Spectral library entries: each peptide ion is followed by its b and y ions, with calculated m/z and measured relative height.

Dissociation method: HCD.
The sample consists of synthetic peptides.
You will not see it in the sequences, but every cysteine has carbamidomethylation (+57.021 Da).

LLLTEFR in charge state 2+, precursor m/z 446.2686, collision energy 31
[175.119, 6] y1
[227.175, 34] b2
[322.187, 18] y2
[333.184, 3] y5^2
[340.259, 1] b3
[389.727, 1] y6^2
[441.307, 1] b4
[451.230, 6] y3
[552.278, 40] y4
[665.362, 100] y5
[778.446, 17] y6

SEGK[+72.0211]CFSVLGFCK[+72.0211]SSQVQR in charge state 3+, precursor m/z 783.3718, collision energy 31
[175.119, 58] y1
[217.082, 16] b2
[303.178, 36] y2
[402.246, 28] y3
[452.746, 2] y7^2
[530.305, 19] y4
[569.266, 2] b10^2
[617.337, 39] y5
[634.806, 6] y10^2
[642.800, 1] b11^2
[704.369, 100] y6
[722.815, 3] b12^2
[781.319, 3] b6
[904.485, 51] y7
[1023.469, 1] b17^2
[1087.498, 3] b18^2
[1137.525, 8] b10
[1268.605, 12] y10
[1480.758, 2] y12

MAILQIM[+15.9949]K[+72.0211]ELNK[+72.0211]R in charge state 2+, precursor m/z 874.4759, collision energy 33
[175.119, 50] y1
[203.085, 90] b2
[316.169, 100] b3
[375.235, 14] y2
[429.253, 18] b4
[489.278, 30] y3
[539.782, 4] y7^2
[557.312, 13] b5
[596.324, 3] y8^2
[602.362, 34] y4
[670.396, 5] b6
[731.405, 45] y5
[931.521, 54] y6
[1078.556, 57] y7
[1146.590, 4] b9
[1191.640, 58] y8
[1319.699, 42] y9
[1432.783, 20] y10